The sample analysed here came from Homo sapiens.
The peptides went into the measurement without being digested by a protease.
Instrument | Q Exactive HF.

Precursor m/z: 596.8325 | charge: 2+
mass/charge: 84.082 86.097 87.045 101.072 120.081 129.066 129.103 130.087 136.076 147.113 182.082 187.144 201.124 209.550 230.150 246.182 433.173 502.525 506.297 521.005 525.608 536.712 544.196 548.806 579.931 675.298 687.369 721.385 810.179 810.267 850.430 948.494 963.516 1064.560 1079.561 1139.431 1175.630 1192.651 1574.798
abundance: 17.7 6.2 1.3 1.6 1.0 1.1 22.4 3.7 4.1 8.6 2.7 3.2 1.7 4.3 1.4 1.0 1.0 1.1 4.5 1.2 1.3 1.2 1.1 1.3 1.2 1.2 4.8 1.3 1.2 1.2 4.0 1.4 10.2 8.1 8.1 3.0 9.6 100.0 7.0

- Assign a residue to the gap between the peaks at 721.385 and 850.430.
  Gap 129.045: glutamate (E), residue mass 129.043.

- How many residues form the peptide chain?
  Residues: 10.

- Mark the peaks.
  147.113 (y1+); 246.182 (y2+); 506.297 (y4+); 721.385 (y6+); 850.430 (y7+); 963.516 (y8+); 1064.560 (y9+); 230.150 (b2+); 687.369 (b6+); 129.103 (y1-H2O+); 130.087 (y1-NH3+); 84.082 (K-NH3 immonium); 86.097 (L/I immonium); 136.076 (Y immonium)

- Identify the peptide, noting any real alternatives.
  - KTLETNPYVK: 99%